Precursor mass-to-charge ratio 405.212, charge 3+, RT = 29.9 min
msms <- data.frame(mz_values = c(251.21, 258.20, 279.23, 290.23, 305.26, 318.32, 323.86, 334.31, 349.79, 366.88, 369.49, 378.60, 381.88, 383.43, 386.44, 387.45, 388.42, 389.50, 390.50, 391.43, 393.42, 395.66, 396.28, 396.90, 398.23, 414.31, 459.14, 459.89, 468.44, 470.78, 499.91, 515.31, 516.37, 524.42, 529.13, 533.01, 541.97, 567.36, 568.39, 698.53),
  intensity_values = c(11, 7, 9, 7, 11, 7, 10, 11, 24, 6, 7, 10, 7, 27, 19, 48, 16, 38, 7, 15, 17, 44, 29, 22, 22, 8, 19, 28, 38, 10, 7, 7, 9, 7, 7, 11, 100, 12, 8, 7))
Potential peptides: {"REPEDAELVR": "80%"}
Observed mass: 1212.614 Da
Peak identities:
- a2, 258.20
- b6^2+, 349.79
- y3-18, 369.49
- b3, 383.43
- y3, 387.45
- y3 M+1, 388.42
- b7^2+, 414.31
- b8^2+, 470.78
- y4, 516.37
- b6, 698.53

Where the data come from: organism=Mus musculus. Sample details: run type: fraction series; material: brain; extract: whole proteome, in-gel tryptic digest; fraction: 12. Protein cleavage by trypsin. Which instrument and fragmentation? LTQ Orbitrap and CID. Expect fragment mass errors of up to 0.5 m/z.